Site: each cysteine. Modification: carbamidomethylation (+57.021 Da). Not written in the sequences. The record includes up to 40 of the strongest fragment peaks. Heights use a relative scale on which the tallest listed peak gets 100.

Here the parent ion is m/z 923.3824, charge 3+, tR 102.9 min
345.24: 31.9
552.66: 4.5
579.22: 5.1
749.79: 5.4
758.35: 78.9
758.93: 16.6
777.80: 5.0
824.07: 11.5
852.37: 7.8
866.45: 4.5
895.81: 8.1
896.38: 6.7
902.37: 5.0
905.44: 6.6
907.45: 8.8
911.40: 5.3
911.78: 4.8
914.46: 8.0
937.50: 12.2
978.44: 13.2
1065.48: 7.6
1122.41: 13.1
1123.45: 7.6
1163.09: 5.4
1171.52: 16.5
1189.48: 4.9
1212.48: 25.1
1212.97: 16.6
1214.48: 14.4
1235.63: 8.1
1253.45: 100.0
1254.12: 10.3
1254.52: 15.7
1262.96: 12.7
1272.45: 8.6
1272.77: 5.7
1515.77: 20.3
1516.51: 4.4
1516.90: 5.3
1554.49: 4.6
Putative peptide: AM[Oxidation]VDACNEASGMPGFNYACDFVTPK (0.90)
Modified residues: oxidation on M2
Molecular formula: C117H174N30O40S4
Precursor mass error: -4.8 ppm
Cleavages seen: 10 of 24
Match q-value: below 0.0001
Source protein: Uncharacterized protein (AB1Y20_000961, A0AB34KAM7)
Taxon: Prymnesium parvum
Order not shown by the fragments: A1-A9, P13-F15, N16-Y17, C19-F21, P24-K25
Peak assignments: y3 345.24, y7 866.45, y8 937.50, y10 1214.48, y13 1515.77, y13 2+ 758.35, y14 2+ 824.07, y15 2+ 852.37, y16 2+ 895.81, b9 978.44, b10 1065.48, b11 1122.41, b12 1253.45, b15 2+ 777.80, b21 2+ 1163.09, b22 2+ 1212.48, b23 2+ 1262.96, b23-H2O 2+ 1254.12, b8 or b17-H2O 2+ 907.45, b11 13C 1123.45

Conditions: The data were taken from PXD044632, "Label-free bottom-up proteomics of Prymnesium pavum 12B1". This one is from Prymnesium parvum. Sample conditions: strain: 12B1; material: lyophilized cell pellet; extract: tryptic peptides (urea/SDS lysate). The digesting enzyme was trypsin. Instrument used: Orbitrap Fusion. Fragmentation used: CID. Expect fragment mass errors of up to 0.5 m/z.